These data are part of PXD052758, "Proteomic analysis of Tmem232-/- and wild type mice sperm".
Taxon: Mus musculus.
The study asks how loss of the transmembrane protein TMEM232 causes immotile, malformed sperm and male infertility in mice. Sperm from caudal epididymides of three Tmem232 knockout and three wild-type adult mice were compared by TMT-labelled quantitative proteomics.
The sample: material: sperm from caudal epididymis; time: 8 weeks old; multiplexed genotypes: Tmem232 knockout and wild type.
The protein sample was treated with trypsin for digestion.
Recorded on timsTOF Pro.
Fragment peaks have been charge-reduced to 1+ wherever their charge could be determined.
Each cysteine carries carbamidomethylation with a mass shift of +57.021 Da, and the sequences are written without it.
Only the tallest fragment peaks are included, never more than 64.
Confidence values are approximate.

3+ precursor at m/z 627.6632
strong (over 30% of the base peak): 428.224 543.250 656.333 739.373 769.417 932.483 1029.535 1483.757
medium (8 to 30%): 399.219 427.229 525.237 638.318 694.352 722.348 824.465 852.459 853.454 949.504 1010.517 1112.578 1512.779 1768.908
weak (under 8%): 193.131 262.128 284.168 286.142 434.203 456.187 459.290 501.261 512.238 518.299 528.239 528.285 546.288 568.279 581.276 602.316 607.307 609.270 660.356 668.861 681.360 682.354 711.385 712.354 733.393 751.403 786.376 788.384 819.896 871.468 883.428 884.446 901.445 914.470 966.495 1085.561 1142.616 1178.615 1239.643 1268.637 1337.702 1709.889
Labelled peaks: nothing assigned
Proposed sequence: no peptide assigned
Observed mass: 1879.968 Da